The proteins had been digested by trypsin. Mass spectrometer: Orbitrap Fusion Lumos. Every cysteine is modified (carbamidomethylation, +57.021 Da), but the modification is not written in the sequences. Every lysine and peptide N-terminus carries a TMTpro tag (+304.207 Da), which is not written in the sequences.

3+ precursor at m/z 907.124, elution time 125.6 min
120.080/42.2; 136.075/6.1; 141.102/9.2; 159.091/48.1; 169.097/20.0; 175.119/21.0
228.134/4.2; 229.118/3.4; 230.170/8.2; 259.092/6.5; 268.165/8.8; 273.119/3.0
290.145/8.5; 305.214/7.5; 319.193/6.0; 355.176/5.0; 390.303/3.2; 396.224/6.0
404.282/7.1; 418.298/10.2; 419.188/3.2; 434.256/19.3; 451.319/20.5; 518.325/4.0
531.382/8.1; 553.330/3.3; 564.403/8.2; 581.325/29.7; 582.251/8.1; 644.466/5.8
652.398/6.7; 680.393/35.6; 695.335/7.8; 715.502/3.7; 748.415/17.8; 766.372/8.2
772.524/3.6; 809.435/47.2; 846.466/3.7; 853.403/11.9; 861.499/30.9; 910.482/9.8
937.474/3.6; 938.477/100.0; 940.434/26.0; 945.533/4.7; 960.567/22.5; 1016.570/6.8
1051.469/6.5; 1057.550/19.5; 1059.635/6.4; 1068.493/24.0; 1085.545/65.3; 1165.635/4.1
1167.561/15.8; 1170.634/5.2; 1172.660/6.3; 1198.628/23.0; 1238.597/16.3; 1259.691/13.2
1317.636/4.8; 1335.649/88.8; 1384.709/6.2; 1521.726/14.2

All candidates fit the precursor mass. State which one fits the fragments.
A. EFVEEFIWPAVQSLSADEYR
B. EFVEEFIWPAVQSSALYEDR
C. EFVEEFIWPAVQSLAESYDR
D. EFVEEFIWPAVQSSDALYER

Best fit: B
Per candidate, the matched b and y ions number 17 for A, 21 for B, 17 for C and 17 for D.

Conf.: firm
Assignments: {"y1 +R": 175.119, "y2 +D": 290.145, "y3 +E": 419.188, "y4 +Y": 582.251, "y5 +L": 695.335, "y6 +A": 766.372, "y7 +S": 853.403, "y8 +S": 940.434, "y9 +Q": 1068.493, "y10 +V": 1167.561, "y11 +A": 1238.597, "y12 +P": 1335.649, "y13 +W": 1521.726, "b1 +E": 434.256, "b2 +F": 581.325, "b3 +V": 680.393, "b4 +E": 809.435, "b5 +E": 938.477, "b6 +F": 1085.545, "b7 +I": 1198.628, "b8 +W": 1384.709, "y2-NH3": 273.119, "y9-NH3": 1051.469, "y12-H2O": 1317.636, "a2": 553.330, "a3": 652.398, "a5": 910.482, "a6": 1057.550, "a7": 1170.634, "int PA-CO": 141.102, "int PA": 169.097, "int VQ": 228.134, "int VE": 229.118, "int EE": 259.092, "int PAV": 268.165, "int WPA": 355.176, "int PAVQ": 396.224, "Imm-F": 120.080, "Imm-Y": 136.075, "Imm-W": 159.091, "cleaved tag": 305.214}